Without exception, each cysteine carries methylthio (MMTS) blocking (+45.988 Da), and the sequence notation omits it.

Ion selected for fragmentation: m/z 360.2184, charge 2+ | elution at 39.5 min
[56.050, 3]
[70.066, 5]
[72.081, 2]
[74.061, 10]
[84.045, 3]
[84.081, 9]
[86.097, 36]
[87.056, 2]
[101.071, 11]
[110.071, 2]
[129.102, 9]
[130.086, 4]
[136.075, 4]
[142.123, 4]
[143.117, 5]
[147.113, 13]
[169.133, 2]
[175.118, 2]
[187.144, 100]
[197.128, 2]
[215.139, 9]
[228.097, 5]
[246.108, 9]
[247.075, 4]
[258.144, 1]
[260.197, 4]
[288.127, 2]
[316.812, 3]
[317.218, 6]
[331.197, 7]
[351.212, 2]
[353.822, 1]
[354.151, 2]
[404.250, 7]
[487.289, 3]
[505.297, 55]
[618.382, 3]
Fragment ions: {"147.113": "y1 +K", "260.197": "y2 +L", "317.218": "y3 +G", "404.250": "y4 +S", "505.297": "y5 +T", "618.382": "y6 +I", "215.139": "b2 +TI", "129.102": "y1-18", "130.086": "y1-17", "487.289": "y5-18", "197.128": "b2-18", "74.061": "a1", "187.144": "a2", "351.212": "parent-18(2+)", "228.097": "int(TSG-18)", "246.108": "int(TSG)", "258.144": "int(SGL)", "84.081": "Imm-K-17", "86.097": "Imm-L/I"}
Likeliest peptide: TITSGLK
Confidence: 0.99
Calculated mass: 718.4225 Da; Share of listed intensity explained: 82%; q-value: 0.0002; From protein: DNA-directed RNA polymerase II subunit RPB2 (RPB2, P08518); Position in protein: 452-458; Species: Saccharomyces cerevisiae; Measured neutral mass: 718.422 Da; Stretches of unproven order: none

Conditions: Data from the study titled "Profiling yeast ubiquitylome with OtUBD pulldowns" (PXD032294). The sample derives from Saccharomyces cerevisiae. Experimental condition: material: whole cell lysate, affinity pulldown eluate; medium: YPD; time: mid-exponential phase. Enzyme: trypsin. Mass spectrometer used: Q Exactive.